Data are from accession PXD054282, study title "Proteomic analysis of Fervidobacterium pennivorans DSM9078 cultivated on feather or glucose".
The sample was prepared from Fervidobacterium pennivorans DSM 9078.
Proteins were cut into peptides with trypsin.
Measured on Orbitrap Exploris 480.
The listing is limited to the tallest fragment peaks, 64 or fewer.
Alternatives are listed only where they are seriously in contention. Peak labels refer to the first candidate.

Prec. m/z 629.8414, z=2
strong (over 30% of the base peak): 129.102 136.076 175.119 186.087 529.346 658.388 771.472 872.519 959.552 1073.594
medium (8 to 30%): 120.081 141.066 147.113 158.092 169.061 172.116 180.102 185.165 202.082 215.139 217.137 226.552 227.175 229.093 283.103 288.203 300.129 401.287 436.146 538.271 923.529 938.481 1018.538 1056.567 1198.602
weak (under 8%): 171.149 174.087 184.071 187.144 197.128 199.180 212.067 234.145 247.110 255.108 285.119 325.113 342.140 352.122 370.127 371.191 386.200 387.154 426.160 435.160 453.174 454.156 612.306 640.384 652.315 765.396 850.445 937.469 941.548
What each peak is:
175.12: y1 +R
288.20: y2 +L
401.29: y3 +I
529.35: y4 +Q
658.39: y5 +E
771.47: y6 +I
872.52: y7 +T
959.55: y8 +S
1073.59: y9 +N
186.09: b2 +AN
300.13: b3 +N
640.38: y5-18
941.55: y8-18
1056.57: y9-17
169.06: b2-17
283.10: b3-17
158.09: a2
174.09: internal NS-28
184.07: internal NS-18
187.14: internal TI-28
197.13: internal TI-18
199.18: internal IL-28
202.08: internal NS
215.14: internal TI
227.18: internal IL
229.09: internal NN
371.19: internal IEQ
Hits: {"ANNSTIEQILR": "99%"}
PTMs: none
Molecular formula: C52H91N17O19
Calculated mass: 1257.6677 Da
Error: +0.4 ppm
Matched intensity: 69%
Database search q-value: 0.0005
From protein: Type II secretory pathway, component PulD (Ferpe_1676, H9UDZ1)
Position in protein: 168-178
Residues whose order the peaks leave open: A1-N2